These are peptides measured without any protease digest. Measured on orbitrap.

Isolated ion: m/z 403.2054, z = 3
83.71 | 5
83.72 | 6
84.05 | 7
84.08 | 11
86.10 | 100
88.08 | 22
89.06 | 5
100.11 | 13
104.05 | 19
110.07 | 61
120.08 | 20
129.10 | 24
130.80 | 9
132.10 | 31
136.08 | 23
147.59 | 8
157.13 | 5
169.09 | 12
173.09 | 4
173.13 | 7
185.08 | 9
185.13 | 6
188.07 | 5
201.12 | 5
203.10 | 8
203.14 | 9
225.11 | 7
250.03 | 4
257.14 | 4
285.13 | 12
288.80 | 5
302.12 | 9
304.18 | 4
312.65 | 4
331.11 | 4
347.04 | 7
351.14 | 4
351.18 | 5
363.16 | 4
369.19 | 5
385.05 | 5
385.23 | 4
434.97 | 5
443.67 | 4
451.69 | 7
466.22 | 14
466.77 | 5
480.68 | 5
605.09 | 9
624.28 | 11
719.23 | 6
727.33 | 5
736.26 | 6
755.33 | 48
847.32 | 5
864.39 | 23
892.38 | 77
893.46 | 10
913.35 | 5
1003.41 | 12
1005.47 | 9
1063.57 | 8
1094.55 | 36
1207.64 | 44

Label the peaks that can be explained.
  132.10 y1
  203.14 y2
  147.59 b2++
  466.22 b4
  624.28 b6
  312.65 b6++
  755.33 b7
  892.38 b8
  1005.47 b9
  185.13 y2-H2O
  727.33 a7
  864.39 a8
  86.10 immonium L/I
  104.05 immonium M
  110.07 immonium H

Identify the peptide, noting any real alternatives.
RHGDSAMHLAL
Conf.: confident

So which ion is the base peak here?
Peak m/z 86.10 -> immonium L/I: the immonium ion of leucine or isoleucine.

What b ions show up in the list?
b2, b4, b6, b7, b8 and b9.

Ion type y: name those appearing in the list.
y1 and y2.